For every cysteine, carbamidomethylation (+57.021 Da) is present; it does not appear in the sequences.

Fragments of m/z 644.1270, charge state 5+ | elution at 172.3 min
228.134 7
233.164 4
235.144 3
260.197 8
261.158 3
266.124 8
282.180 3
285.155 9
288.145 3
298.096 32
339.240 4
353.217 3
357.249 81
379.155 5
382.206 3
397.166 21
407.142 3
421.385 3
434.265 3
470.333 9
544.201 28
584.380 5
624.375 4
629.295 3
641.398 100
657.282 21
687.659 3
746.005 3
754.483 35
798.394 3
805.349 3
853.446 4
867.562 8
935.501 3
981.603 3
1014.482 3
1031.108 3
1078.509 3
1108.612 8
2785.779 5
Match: HCVM(ox)IATAGDRTEEFHGHAVNLLGNLPLK
How sure: 0.90
Mods: oxidation on M4
Molecular formula: C139H222N42O42S2
Precursor error: +0.6 ppm
Explained intensity: 87%
Bond coverage: 12 of 28
Protein match: Chaperone Ric-8A (RIC8A, Q9NPQ8)
Organism: Homo sapiens
Observed mass: 3215.599 Da
Residues the ladder does not order: H1-C2, A6-V20, L28-K29
Peaks accounted for: 228.134 [int(NL)] | 260.197 [y2] | 266.124 [int(GHA)] | 285.155 [int(AVN)] | 298.096 [b2] | 339.240 [y3-H2O] | 357.249 [y3] | 379.155 [b3-H2O] | 382.206 [int(GNLP)] | 397.166 [b3] | 407.142 [int(CVM(ox))] | 470.333 [y4] | 544.201 [b4] | 584.380 [y5] | 624.375 [y6-NH3] | 641.398 [y6] | 657.282 [b5] | 746.005 [b20+++] | 754.483 [y7] | 867.562 [y8] | 935.501 [y17-H2O++] | 981.603 [y9]

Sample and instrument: Biological source: Homo sapiens. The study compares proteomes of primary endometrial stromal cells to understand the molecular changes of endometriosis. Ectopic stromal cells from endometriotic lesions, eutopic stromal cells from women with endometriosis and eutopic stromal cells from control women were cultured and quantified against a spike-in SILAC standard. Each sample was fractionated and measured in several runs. Proteolysis was carried out with trypsin. Fragmented by HCD.